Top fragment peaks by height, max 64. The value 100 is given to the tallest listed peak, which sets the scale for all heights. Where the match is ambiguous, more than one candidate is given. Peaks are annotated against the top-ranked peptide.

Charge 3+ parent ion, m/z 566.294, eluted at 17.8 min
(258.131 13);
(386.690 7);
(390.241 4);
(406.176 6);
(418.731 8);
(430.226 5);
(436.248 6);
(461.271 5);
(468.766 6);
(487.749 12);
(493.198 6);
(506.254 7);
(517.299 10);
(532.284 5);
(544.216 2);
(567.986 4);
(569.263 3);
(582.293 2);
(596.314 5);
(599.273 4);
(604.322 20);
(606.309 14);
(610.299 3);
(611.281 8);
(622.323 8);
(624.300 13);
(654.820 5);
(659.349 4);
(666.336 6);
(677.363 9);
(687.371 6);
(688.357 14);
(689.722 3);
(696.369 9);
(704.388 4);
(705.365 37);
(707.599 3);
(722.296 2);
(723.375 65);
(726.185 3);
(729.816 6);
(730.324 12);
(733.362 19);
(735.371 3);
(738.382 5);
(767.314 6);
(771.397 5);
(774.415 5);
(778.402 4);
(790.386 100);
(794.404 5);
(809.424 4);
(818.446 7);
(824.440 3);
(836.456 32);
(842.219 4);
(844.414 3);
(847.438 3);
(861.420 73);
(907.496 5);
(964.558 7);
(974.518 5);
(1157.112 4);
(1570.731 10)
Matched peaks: 517.299 (y5), 604.322 (y6), 733.362 (y7), 790.386 (y8), 861.420 (y9), 974.518 (y10), 487.749 (y10^2), 735.371 (y15^2), 624.300 (b6), 723.375 (b7), 836.456 (b8), 418.731 (b8^2), 907.496 (b9), 654.820 (b14^2), 386.690 (y8-18^2), 844.414 (y9-17), 606.309 (b6-18), 705.365 (b7-18), 818.446 (b8-18), 582.293 (b12-17^2), 610.299 (b13-18^2)
Match: INHTASVLAGESGALEK [confident, 99%]
Chemical formula: C72H121N21O26; Monoisotopic mass: 1695.8792 Da; Intensity explained: 65%; Taxon: Periconia digitata; Neutral mass: 1695.860 Da; Specificity: one end was not made by the enzyme; Order taken from the database: I1-N2, H3-S6, G13-A14, L15-K17

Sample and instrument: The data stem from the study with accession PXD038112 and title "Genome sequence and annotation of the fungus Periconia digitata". Source species: Periconia digitata. Sample details: strain: Y3 (CNCM I-4278); material: mycelium. The protein sample was treated with trypsin for digestion. Instrument of acquisition: timsTOF Pro.